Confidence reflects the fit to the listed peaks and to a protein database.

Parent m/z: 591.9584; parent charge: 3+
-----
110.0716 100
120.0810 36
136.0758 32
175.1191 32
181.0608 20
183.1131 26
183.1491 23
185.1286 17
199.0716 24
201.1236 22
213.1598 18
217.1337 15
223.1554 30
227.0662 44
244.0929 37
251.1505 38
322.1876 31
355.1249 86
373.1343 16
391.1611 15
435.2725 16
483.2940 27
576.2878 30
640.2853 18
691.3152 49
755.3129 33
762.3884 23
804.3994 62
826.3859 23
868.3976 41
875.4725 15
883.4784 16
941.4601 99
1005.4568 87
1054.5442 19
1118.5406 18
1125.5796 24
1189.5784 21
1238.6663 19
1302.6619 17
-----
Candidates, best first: {"EDQVIALHIDNGFM(ox)R": "99%"}
Precursor mass error: +1.0 ppm
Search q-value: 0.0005
Neutral mass: 1772.853 Da
What each peak is: imm H at 110.0716; imm F at 120.0810; y1 at 175.1191; IA internal at 185.1286; VI internal at 213.1598; LH-CO internal at 223.1554; b2-H2O at 227.0662; DQ internal at 244.0929; LH internal at 251.1505; ALH internal at 322.1876; b3-H2O at 355.1249; b3 at 373.1343; IALH internal at 435.2725; y5-CH4SO at 576.2878; y5 at 640.2853; y6-CH4SO at 691.3152; y6 at 755.3129; y7-CH4SO at 804.3994; y7 at 868.3976; y8-CH4SO at 941.4601; y8 at 1005.4568; y9-CH4SO at 1054.5442; y9 at 1118.5406; y10-CH4SO at 1125.5796; y10 at 1189.5784; y11-CH4SO at 1238.6663; y11 at 1302.6619

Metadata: Species in the dataset: Spodoptera frugiperda and Trichoplusia ni. Recorded for this sample: strain: Sf21; material: cells; extract: tryptic peptides, high pH reversed-phase prefractionated; method: MaxQuant Andromeda peak list, HCD FTMS. Proteins were cut into peptides with trypsin. Fragment peaks have been charge-reduced to 1+ wherever their charge could be determined.